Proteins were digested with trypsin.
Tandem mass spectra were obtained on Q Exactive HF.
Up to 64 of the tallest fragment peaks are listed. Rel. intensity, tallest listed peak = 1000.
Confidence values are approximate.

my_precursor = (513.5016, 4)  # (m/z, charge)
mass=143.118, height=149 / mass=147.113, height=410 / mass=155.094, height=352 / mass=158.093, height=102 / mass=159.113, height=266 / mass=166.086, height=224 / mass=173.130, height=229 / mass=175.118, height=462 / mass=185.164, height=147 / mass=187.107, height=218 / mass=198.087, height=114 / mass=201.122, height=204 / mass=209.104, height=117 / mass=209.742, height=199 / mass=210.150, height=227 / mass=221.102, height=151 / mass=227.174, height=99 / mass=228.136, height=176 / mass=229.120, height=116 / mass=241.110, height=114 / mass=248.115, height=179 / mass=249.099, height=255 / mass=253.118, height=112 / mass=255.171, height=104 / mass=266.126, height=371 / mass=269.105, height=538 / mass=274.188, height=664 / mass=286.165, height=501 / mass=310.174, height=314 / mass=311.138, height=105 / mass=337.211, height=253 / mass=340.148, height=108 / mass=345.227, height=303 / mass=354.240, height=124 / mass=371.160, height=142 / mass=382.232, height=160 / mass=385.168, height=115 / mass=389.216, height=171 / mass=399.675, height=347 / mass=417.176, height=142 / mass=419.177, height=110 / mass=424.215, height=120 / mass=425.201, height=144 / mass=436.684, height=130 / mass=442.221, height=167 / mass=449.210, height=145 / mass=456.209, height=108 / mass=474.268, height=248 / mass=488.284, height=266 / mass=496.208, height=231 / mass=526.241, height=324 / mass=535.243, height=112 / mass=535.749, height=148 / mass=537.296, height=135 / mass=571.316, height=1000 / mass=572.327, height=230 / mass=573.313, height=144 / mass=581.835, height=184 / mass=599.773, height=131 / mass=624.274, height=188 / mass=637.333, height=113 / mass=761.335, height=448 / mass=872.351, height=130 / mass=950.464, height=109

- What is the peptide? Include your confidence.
  1) MHATGYVHATFYTPEGLR | very strong, 99%

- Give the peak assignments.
  m/z 158.093: y1-NH3
m/z 175.118: y1
m/z 221.102: b4++
m/z 229.120: y4-NH3++
m/z 241.110: a2
m/z 269.105: b2
m/z 286.165: y5++
m/z 340.148: b3
m/z 345.227: y3
m/z 449.210: b8++
m/z 474.268: y4
m/z 526.241: b10-H2O++
m/z 535.243: b10++
m/z 535.749: b10++ M+1
m/z 571.316: y5
m/z 599.773: b11-H2O++